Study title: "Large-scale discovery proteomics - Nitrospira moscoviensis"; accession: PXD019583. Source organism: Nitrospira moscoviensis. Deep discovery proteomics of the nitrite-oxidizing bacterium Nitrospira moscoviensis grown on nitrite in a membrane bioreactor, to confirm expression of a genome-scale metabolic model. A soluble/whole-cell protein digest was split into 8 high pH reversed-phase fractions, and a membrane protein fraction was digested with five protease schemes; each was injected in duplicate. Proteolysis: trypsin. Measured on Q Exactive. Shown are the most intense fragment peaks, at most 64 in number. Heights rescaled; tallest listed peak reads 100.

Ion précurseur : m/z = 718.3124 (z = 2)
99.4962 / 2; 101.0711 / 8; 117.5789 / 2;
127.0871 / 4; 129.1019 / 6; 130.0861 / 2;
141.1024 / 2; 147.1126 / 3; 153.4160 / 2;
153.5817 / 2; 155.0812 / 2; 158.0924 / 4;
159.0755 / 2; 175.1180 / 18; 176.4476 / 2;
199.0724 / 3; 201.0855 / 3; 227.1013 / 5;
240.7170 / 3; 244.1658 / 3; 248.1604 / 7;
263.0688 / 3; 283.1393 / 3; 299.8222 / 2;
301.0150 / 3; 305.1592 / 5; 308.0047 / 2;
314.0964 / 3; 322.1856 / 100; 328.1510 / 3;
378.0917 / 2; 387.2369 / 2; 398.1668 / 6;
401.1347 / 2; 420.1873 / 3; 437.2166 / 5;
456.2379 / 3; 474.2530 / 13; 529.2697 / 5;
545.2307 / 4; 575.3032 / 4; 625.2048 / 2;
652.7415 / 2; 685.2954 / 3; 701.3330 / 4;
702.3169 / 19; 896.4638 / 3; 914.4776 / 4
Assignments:
147.1126  y1 +K
248.1604  y2 +T
474.2530  y4 +PE
575.3032  y5 +T
914.4776  y8 +PEL
263.0688  b2 +M(ox)D
378.0917  b3 +D
129.1019  y1-H2O
130.0861  y1-NH3
456.2379  y4-H2O
896.4638  y8-H2O
199.0724  b2-CH4SO
314.0964  b3-CH4SO
Interpretation: M(ox)DDGSPELTPETK, probability 99%
Chemical formula: C58H94N14O26S | Theoretical neutral mass: 1434.6184 Da | Bond coverage: 7 of 12 | Observed mass: 1434.610 Da